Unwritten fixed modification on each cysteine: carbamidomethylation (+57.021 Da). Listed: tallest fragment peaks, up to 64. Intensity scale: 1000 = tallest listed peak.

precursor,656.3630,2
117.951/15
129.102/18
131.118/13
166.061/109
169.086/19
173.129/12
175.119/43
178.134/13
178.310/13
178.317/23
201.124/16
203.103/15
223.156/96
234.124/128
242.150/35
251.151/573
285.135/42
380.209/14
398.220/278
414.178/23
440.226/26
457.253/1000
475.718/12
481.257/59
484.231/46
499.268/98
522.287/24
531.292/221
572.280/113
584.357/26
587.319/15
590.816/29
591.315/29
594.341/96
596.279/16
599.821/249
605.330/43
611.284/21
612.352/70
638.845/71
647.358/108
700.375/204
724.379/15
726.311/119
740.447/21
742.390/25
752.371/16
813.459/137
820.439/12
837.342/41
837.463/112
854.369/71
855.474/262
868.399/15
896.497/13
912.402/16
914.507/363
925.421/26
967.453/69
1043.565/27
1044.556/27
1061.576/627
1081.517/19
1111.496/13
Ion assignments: 175.119 = y1 +R | 457.253 = y4 +PAN | 572.280 = y5 +D | 700.375 = y6 +K | 813.459 = y7 +I | 914.507 = y8 +T | 1061.576 = y9 +F | 531.292 = y9++ | 599.821 = y10++ +H | 251.151 = b2 +LH | 398.220 = b3 +F | 499.268 = b4 +T | 612.352 = b5 +I | 740.447 = b6 +K | 855.474 = b7 +D | 440.226 = y4-NH3 | 896.497 = y8-H2O | 1043.565 = y9-H2O | 1044.556 = y9-NH3 | 522.287 = y9-H2O++ | 590.816 = y10-H2O++ | 380.209 = b3-H2O | 481.257 = b4-H2O | 594.341 = b5-H2O | 837.463 = b7-H2O | 223.156 = a2 | 584.357 = a5 | 647.358 = p-H2O++ | 285.135 = internal HF | 591.315 = y10-H2O++ 13C
First choice: LHFTIKDPANR
Chance of being right: 99%
Lower-ranked matches: none found
Mods: none; Elemental formula: C59H94N18O16; Theoretical neutral mass: 1310.7095 Da; Mass error: +1.5 ppm; Backbone bonds with an ion: 8 of 10; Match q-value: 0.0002; Organism: Homo sapiens; Neutral mass: 1310.711 Da; Order not shown by the fragments: P8-N10

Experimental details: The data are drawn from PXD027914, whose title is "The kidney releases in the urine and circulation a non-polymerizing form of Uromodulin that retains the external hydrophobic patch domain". The sample derives from Homo sapiens. Cleaved with trypsin. Which fragmentation method? HCD.